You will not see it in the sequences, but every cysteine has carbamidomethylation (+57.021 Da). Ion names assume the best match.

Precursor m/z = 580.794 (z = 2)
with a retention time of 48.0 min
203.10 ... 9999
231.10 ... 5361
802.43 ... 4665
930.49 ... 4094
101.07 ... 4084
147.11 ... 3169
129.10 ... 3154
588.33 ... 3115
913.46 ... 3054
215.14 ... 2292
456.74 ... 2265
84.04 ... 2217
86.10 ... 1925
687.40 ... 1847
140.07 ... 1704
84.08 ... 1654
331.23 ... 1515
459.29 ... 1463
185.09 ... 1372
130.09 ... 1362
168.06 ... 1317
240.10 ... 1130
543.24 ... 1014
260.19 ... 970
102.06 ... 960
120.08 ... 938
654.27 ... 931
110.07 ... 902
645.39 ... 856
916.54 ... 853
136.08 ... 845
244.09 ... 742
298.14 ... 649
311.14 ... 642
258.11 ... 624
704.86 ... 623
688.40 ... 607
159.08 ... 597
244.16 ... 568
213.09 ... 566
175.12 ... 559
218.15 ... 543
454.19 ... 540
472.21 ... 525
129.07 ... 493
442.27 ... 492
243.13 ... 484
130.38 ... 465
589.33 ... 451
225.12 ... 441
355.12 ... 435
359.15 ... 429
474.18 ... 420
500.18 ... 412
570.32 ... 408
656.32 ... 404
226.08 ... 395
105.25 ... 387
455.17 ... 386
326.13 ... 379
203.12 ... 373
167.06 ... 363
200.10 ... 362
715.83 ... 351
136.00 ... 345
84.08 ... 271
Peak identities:
147.11 y1
260.19 y2
331.23 y3
459.29 y4
588.33 y5
687.40 y6
802.43 y7
930.49 y8
231.10 b2
359.15 b3
474.18 b4
129.10 y1-H2O
130.09 y1-NH3
442.27 y4-NH3
570.32 y5-H2O
913.46 y8-NH3
456.74 y8-H2O^2+
213.09 b2-H2O
203.10 a2
200.10 internal-QA
240.10 internal-EQ-H2O
244.09 internal-QD
258.11 internal-EQ
84.04 imm(E-H2O)
84.08 imm(K-NH3)
86.10 imm(L/I)
101.07 imm(Q)
102.06 imm(E)
Assignment: TEQDVEQALK
Match confidence: 99%
Theoretical neutral mass: 1159.5721 Da
Share of listed intensity explained: 71%
Bonds covered: 8 of 9
Organism: Bacillus atrophaeus
Observed mass: 1159.573 Da
Residues the ladder does not order: T1-E2

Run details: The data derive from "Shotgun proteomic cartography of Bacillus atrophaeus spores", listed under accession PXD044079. Species sampled: Bacillus atrophaeus ATCC 9372. Recorded for this sample: strain: ATCC 9372; material: spores; extract: SDS-PAGE single band, trypsin digest. Enzyme used for proteolysis: trypsin. These spectra were measured on Q Exactive HF.